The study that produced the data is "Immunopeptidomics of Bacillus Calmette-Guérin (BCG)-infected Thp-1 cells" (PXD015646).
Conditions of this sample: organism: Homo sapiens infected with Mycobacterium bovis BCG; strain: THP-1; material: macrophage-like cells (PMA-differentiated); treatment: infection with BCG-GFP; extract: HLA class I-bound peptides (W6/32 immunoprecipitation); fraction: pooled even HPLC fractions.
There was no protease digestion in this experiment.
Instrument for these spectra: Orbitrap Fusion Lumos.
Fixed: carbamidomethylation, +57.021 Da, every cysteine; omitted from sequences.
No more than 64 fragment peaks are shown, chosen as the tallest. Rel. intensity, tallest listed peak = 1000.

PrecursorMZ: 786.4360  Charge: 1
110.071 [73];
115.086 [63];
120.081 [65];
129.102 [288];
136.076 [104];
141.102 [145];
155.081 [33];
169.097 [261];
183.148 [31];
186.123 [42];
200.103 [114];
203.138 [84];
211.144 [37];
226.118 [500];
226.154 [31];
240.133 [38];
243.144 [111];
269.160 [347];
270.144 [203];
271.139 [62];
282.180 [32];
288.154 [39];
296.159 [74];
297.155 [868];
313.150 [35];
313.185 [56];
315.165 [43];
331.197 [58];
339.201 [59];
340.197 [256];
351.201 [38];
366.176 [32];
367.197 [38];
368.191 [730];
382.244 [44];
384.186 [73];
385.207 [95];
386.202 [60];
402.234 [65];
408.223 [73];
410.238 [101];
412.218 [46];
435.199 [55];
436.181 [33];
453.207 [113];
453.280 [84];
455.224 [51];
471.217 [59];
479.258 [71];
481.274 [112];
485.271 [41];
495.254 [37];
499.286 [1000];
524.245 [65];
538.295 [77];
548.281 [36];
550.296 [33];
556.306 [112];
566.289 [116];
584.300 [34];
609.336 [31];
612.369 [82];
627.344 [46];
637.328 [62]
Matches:
1. SSLPAGAAL (confidence 98%)
Error: +0.5 ppm
Explained intensity: 54%
Cleavages seen: 5 of 8
Neutral mass: 785.429 Da
Order taken from the database: G6-A7, A8-L9
Ion assignments: [(200.103, "internal-AGA"), (203.138, "y(2)"), (226.118, "internal-PAG"), (271.139, "internal-AGAA"), (282.180, "internal-LPA"), (288.154, "b(3)"), (297.155, "internal-PAGA"), (313.185, "y(4)-18"), (331.197, "y(4)"), (339.201, "internal-LPAG"), (367.197, "b(4)-18"), (368.191, "internal-PAGAA"), (385.207, "b(4)"), (402.234, "y(5)"), (495.254, "b(6)-18"), (499.286, "y(6)"), (556.306, "a(7)"), (566.289, "b(7)-18"), (584.300, "b(7)"), (612.369, "y(7)"), (637.328, "b(8)-18")]